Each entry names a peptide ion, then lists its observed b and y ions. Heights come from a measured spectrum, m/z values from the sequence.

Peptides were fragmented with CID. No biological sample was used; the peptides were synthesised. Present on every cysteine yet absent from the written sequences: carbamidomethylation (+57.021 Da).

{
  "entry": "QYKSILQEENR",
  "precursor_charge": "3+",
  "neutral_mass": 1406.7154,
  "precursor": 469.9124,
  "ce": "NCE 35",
  "peak_mz": [145.0846, 175.1190, 254.1317, 274.1272, 289.1619, 292.1292, 338.1565, 367.2158, 394.6985, 418.2045, 420.2242, 431.2451, 451.2405, 494.7565, 495.7664, 507.2562, 547.2471, 558.8040, 560.2877, 617.3091, 620.3402, 640.3357, 675.3057, 733.4243, 788.3897, 861.4828, 988.5058, 990.5255],
  "i": [0.30, 5.40, 0.63, 5.73, 23.18, 2.52, 33.42, 14.14, 19.71, 38.55, 3.82, 17.96, 13.57, 2.93, 5.97, 1.19, 100.00, 11.54, 4.61, 2.18, 5.51, 9.74, 47.12, 13.39, 2.28, 1.01, 0.32, 0.21],
  "assignment": ["y2 2+", "y1", "b4 2+", "y4 2+", "y2", "b2", "y5 2+", "b6 2+", "y6 2+", "y3", "b3", "b7 2+", "y7 2+", "y8 2+", "b8 2+", "b4", "y4", "y9 2+", "b9 2+", "b10 2+", "b5", "y10 2+", "y5", "b6", "y6", "b7", "y8", "b8"]
}

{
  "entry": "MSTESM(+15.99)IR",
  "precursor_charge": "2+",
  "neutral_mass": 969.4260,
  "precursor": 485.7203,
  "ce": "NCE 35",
  "peak_mz": [175.1190, 219.0798, 288.2030, 320.1275, 326.1602, 376.6840, 420.2000, 435.2384, 449.1701, 522.2704, 536.2021, 651.3130, 683.2375, 752.3607, 796.3215, 839.3928],
  "i": [11.81, 24.37, 19.46, 4.82, 0.77, 35.42, 10.39, 10.10, 19.21, 47.95, 3.59, 36.91, 9.58, 100.00, 10.47, 49.66],
  "assignment": ["y1", "b2", "y2", "b3", "y5 2+", "y6 2+", "y7 2+", "y3", "b4", "y4", "b5", "y5", "b6", "y6", "b7", "y7"]
}

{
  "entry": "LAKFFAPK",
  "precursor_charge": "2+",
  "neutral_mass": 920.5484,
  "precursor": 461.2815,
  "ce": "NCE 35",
  "peak_mz": [147.1128, 185.1284, 244.1656, 304.1837, 305.1734, 313.2234, 315.2027, 369.2209, 388.2287, 404.7394, 607.3602, 609.3395, 678.3973, 737.4344, 775.4501, 808.4716],
  "i": [4.23, 7.87, 28.78, 0.37, 0.27, 4.04, 10.83, 100.00, 1.52, 48.75, 7.27, 70.17, 32.89, 58.20, 5.29, 15.21],
  "assignment": ["y1", "b2", "y2", "b5 2+", "y5 2+", "b3", "y3", "y6 2+", "b7 2+", "y7 2+", "b5", "y5", "b6", "y6", "b7", "y7"]
}

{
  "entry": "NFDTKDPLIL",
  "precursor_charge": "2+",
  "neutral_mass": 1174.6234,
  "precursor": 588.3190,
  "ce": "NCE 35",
  "peak_mz": [245.1860, 262.1186, 358.2700, 361.1612, 377.1456, 400.2498, 409.6876, 455.3228, 466.2296, 478.1932, 522.7717, 531.2975, 570.3497, 606.2882, 698.4447, 721.3151, 799.4924, 818.3679, 914.5193, 931.4520, 1044.5360, 1061.5878],
  "i": [6.59, 7.70, 0.30, 0.11, 1.90, 0.24, 0.64, 3.03, 6.27, 3.37, 100.00, 2.27, 9.08, 1.26, 2.51, 3.41, 4.33, 0.41, 21.28, 23.27, 4.30, 0.15],
  "assignment": ["y2", "b2", "y3", "b6 2+", "b3", "y7 2+", "b7 2+", "y4", "b8 2+", "b4", "b9 2+", "y9 2+", "y5", "b5", "y6", "b6", "y7", "b7", "y8", "b8", "b9", "y9"]
}

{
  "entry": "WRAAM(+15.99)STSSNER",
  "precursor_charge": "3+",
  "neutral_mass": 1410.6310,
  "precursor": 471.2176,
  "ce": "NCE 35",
  "peak_mz": [172.0975, 175.1190, 243.1346, 253.1219, 296.6379, 304.1616, 316.6523, 343.1877, 347.1617, 360.1683, 390.6778, 410.6922, 414.2248, 418.2045, 464.1955, 485.2619, 497.7242, 499.7140, 505.2365, 535.2325, 554.7457, 592.2686, 613.2831, 619.2670, 632.2973, 693.3162, 719.3293, 780.3483, 820.3770, 907.4091, 994.4411, 1108.4840],
  "i": [0.16, 3.01, 0.48, 1.37, 12.67, 2.69, 19.95, 5.57, 6.38, 10.16, 2.82, 84.67, 3.96, 10.34, 0.28, 3.35, 4.12, 0.60, 29.10, 2.11, 2.95, 100.00, 8.17, 3.35, 8.22, 4.47, 4.09, 6.79, 4.28, 0.40, 0.07, 0.04],
  "assignment": ["b2 2+", "y1", "b4 2+", "y4 2+", "y5 2+", "y2", "b5 2+", "b2", "y6 2+", "b6 2+", "y7 2+", "b7 2+", "b3", "y3", "y8 2+", "b4", "b9 2+", "y9 2+", "y4", "y10 2+", "b10 2+", "y5", "y11 2+", "b11 2+", "b5", "y6", "b6", "y7", "b7", "b8", "b9", "b10"]
}

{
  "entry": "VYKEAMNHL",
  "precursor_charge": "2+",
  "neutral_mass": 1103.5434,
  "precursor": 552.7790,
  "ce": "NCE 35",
  "peak_mz": [263.1390, 269.1608, 293.1443, 296.1605, 383.2037, 391.2340, 421.7131, 487.2317, 503.2448, 514.2442, 520.2766, 585.2814, 591.3137, 714.3239, 722.3542, 836.3971, 842.4189, 973.4560, 1005.4822],
  "i": [18.03, 11.74, 0.10, 0.38, 14.59, 9.38, 100.00, 63.18, 48.07, 21.24, 37.55, 36.16, 11.79, 67.87, 8.16, 9.28, 55.86, 1.72, 1.88],
  "assignment": ["b2", "y2", "y5 2+", "b5 2+", "y3", "b3", "y7 2+", "b8 2+", "y8 2+", "y4", "b4", "y5", "b5", "y6", "b6", "b7", "y7", "b8", "y8"]
}

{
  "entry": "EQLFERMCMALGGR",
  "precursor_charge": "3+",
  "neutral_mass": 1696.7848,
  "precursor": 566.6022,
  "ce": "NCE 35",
  "peak_mz": [175.1190, 201.6266, 232.1404, 237.1452, 258.1085, 289.1619, 302.6654, 371.1925, 382.6807, 402.2060, 402.2459, 448.2010, 467.7262, 473.2831, 518.2609, 526.2515, 590.7728, 604.3235, 613.2618, 647.3035, 648.7803, 664.3070, 705.3223, 720.8491, 733.8331, 762.3438, 764.3542, 784.8784, 803.4046, 895.3947, 934.4451, 1094.4757, 1225.5162, 1466.6589],
  "i": [3.42, 2.98, 4.29, 3.01, 4.61, 41.99, 4.66, 3.44, 4.24, 43.04, 43.04, 7.57, 19.32, 46.61, 4.10, 73.97, 62.84, 52.15, 10.85, 2.07, 7.14, 100.00, 9.59, 73.49, 3.81, 4.08, 14.10, 5.62, 0.58, 5.47, 1.42, 0.27, 0.09, 0.10],
  "assignment": ["y1", "y4 2+", "y2", "y5 2+", "b2", "y3", "y6 2+", "b3", "y7 2+", "b6 2+", "y4", "y8 2+", "b7 2+", "y5", "b4", "y9 2+", "y10 2+", "y6", "b9 2+", "b5", "b10 2+", "y11 2+", "b11 2+", "y12 2+", "b12 2+", "b13 2+", "y7", "y13 2+", "b6", "y8", "b7", "b8", "b9", "b12"]
}